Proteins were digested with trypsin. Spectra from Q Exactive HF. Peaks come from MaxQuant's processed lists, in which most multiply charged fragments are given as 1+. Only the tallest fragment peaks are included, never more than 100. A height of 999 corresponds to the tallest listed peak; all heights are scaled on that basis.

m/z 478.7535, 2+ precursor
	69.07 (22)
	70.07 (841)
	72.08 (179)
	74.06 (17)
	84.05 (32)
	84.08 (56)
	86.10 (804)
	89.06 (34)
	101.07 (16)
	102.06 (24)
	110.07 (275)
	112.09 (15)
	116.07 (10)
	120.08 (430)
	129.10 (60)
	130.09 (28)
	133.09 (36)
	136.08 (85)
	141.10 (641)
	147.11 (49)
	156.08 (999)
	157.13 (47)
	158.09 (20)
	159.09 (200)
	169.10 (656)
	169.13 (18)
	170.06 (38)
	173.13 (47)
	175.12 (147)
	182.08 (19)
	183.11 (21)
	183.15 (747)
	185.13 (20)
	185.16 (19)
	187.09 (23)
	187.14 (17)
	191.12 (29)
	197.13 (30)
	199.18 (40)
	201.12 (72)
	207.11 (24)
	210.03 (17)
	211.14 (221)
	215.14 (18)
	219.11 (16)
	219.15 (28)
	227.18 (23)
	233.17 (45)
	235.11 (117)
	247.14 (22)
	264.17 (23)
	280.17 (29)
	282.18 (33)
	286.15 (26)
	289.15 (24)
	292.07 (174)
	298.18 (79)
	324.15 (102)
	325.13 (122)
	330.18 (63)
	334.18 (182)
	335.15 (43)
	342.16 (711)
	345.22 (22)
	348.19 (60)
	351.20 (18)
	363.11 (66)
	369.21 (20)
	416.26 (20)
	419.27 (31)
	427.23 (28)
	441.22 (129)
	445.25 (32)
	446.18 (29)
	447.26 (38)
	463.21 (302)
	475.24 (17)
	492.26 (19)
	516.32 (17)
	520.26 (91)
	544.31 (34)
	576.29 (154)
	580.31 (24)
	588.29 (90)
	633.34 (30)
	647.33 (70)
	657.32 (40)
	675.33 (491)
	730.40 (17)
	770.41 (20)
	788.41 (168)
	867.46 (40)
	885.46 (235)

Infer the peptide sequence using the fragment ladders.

The neutral mass is 955.492 Da for the 2+ precursor at m/z 478.7535.

The y series goes from the C-terminus, and its starting value is water plus a proton (19.018):
y1 156.08: +137.06 = H
y2 342.16: +186.08 = W
y3 441.22: +99.06 = V
y4 588.29: +147.07 = F
y5 675.33: +87.04 = S
y6 788.41: +113.08 = L/I
y7 885.46: +97.05 = P
Spacing between the final y ion and MH+: 71.04 = A

b ladder as read from the N-terminus, with a proton (1.007) as the base:
b2 169.10: +168.09 = a gap that fits A + P (order open)
b3 282.18: +113.08 = L/I
b4 369.21: +87.03 = S

The match is APISFVWH (calculated mass 955.492 Da). The ladders do not distinguish L from I.

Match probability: 99%
Peaks accounted for: imm(P) at 70.07, imm(V) at 72.08, imm(L/I) at 86.10, imm(H) at 110.07, imm(F) at 120.08, a2+ at 141.10, y1+ at 156.08, imm(W) at 159.09, b2+ at 169.10, internal IS-CO at 173.13, internal IS-H2O at 183.11, internal PI-CO at 183.15, internal IS at 201.12, internal SF-CO at 207.11, internal PI at 211.14, internal FV-CO at 219.15, internal SF at 235.11, internal FV at 247.14, b3-H2O+ at 264.17, internal PIS-H2O at 280.17, b3+ at 282.18, internal VW at 286.15, internal PIS at 298.18, y2-H2O+ at 324.15, internal ISF-H2O at 330.18, internal SFV at 334.18, y2+ at 342.16, internal ISF at 348.19, b4-H2O+ at 351.20, b4+ at 369.21, y3+ at 441.22, internal ISFV at 447.26, internal SFVW at 520.26, internal PISFV at 544.31, y4+ at 588.29, y5-H2O+ at 657.32, y5+ at 675.33, internal PISFVW at 730.40, y6-H2O+ at 770.41, y6+ at 788.41, y7-H2O+ at 867.46, y7+ at 885.46